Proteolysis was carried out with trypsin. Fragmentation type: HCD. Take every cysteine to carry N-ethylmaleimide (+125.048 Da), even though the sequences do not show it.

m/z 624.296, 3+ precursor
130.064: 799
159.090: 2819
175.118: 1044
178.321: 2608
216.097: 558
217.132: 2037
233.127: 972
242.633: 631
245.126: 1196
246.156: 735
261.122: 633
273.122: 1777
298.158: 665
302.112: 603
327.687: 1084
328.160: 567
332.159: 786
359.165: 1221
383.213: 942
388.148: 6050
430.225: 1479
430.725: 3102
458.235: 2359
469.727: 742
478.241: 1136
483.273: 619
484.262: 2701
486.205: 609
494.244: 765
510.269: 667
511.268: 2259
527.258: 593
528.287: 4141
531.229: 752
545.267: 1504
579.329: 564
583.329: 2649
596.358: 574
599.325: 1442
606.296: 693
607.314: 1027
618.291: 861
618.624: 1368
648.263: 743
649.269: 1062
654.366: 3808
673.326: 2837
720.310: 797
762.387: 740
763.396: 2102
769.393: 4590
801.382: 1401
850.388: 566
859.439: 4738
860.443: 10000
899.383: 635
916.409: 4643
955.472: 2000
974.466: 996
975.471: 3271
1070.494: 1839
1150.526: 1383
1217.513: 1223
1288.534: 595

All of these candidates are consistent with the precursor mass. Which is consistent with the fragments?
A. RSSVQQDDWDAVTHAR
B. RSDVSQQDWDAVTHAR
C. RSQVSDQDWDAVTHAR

B; RSDVSQQDWDAVTHAR. b and y ions matched: 16 for A, 19 for B and 17 for C.

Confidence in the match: confident, 99%
Fragment annotation:
| m/z | ion |
|---|---|
| 916.41 | b8 |
| 769.39 | y7 |
| 654.37 | y6 |
| 673.33 | b6 |
| 159.09 | immonium W |
| 484.26 | y4 |
| 583.33 | y5 |
| 458.24 | b4 |
| 955.47 | y8 |
| 1070.49 | y9 |
| 545.27 | b5 |
| 801.38 | b7 |
| 618.62 | prec-NH3 3+ |
| 1217.51 | b10 |
| 359.17 | b3 |
| 478.24 | y8 2+ |
| 327.69 | y6 2+ |
| 175.12 | y1 |
| 383.21 | y3 |
| 618.29 | prec-H2O 3+ |
| 469.73 | y8-NH3 2+ |
| 246.16 | y2 |
| 899.38 | b8-NH3 |
| 242.63 | y4 2+ |
| 302.11 | int DW |
| 527.26 | b5-H2O |
| 328.16 | b6-H2O 2+ |
| 216.10 | int SQ |